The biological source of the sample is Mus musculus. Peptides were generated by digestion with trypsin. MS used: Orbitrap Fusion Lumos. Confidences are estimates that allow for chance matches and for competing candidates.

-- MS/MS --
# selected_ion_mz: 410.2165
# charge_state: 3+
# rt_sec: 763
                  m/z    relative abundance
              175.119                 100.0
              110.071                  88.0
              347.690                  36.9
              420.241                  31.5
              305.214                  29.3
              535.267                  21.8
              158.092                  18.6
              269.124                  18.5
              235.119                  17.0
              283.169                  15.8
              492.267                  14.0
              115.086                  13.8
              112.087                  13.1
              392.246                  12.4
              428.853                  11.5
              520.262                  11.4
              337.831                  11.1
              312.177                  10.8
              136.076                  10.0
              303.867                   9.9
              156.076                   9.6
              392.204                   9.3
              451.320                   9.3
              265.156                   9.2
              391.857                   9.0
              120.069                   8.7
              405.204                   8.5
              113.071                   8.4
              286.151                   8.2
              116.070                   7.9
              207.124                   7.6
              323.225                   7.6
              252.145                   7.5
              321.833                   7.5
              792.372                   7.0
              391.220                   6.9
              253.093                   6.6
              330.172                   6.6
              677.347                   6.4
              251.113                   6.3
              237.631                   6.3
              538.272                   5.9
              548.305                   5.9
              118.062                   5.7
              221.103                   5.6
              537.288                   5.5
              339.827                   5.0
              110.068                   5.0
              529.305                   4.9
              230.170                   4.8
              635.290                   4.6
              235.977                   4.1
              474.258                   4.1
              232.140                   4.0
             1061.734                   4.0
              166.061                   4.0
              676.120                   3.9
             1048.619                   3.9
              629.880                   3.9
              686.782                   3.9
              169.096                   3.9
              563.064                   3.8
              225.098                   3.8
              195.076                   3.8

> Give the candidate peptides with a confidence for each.
[TMTpro]-DDERPHR [0.98]

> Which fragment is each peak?
| m/z | ion |
|---|---|
| 110.071 | imm. H |
| 112.087 | imm. R-NH3 |
| 158.092 | y1-NH3 |
| 175.119 | y1 |
| 207.124 | internal PH-CO |
| 235.119 | internal PH |
| 283.169 | y4++ |
| 286.151 | internal ER |
| 305.214 | tag ion |
| 312.177 | y2 |
| 347.690 | y5++ |
| 391.220 | y3-H2O |
| 392.204 | y3-NH3 |
| 392.246 | a1 |
| 405.204 | y6++ |
| 420.241 | b1 |
| 520.262 | internal ERPH |
| 535.267 | b2 |
| 548.305 | y4-NH3 |
| 677.347 | y5-NH3 |
| 792.372 | y6-NH3 |

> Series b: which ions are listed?
b1 and b2.

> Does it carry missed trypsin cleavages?
Missed sites: 0.

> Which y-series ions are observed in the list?
y1, y2, y4, y5 and y6.